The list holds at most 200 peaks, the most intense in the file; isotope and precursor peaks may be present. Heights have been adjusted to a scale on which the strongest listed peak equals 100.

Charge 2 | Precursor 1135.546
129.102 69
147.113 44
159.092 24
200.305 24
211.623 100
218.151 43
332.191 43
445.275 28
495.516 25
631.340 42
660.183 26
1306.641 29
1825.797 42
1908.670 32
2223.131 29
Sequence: DRPAVTYNGQSWTYGELNAK
P(correct): 90%
Next best: none close
Elemental formula: C100H148N28O33; Matched intensity: 56%; Measured neutral mass: 2269.077 Da; Order not shown by the fragments: D1-Y14, G15-E16
Identified fragments: y1-H2O = 129.102 | y1 = 147.113 | y3 = 332.191 | y2 = 218.151 | y6 = 631.340 | b16 = 1825.797 | y4 = 445.275 | immonium W = 159.092

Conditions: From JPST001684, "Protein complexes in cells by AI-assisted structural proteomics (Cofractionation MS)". Biological source: Bacillus subtilis subsp. subtilis str. 168. Proteolytic enzyme: trypsin. MS instrument: Q Exactive.